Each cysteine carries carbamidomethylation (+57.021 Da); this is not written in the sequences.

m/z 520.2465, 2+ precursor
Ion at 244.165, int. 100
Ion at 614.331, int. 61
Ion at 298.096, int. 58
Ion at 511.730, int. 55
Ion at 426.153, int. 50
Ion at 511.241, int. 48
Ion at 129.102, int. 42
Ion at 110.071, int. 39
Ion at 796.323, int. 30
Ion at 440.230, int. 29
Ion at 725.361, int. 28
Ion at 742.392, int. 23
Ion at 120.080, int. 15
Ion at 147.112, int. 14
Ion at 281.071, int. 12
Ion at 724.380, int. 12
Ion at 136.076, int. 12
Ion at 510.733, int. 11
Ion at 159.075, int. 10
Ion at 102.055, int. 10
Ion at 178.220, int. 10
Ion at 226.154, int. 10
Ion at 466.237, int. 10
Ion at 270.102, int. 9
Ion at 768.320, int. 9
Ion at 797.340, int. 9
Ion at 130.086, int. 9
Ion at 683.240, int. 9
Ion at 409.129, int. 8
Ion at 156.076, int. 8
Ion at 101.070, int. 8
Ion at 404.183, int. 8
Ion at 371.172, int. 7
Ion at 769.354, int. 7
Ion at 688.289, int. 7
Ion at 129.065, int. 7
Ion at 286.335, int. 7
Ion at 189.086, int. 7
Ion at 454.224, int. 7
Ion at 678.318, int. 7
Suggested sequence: CHQPCIPK (very strong)
Mods: only the fixed ones; Monoisotopic mass: 1038.4739 Da; Precursor error: +4.4 ppm; Backbone bonds with an ion: 6 of 7; Peptide ends: one end was not made by the enzyme; Order not fixed by the main ion series: P4-C5
Marked peaks: 147.112 (y1), 244.165 (y2), 614.331 (y5), 742.392 (y6), 440.230 (y7(2+)), 298.096 (b2), 426.153 (b3), 683.240 (b5), 796.323 (b6), 129.102 (y1-18), 130.086 (y1-17), 226.154 (y2-18), 725.361 (y6-17), 409.129 (b3-17), 270.102 (a2), 768.320 (a6), 511.241 (precursor-18(2+)), 511.730 (precursor-17(2+)), 371.172 (internal PCI), 101.070 (immonium Q), 110.071 (immonium H), 797.340 (b6 M+1)

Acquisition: Instrument = Orbitrap Fusion ETD; fragmentation = HCD. Source: synthetic peptides.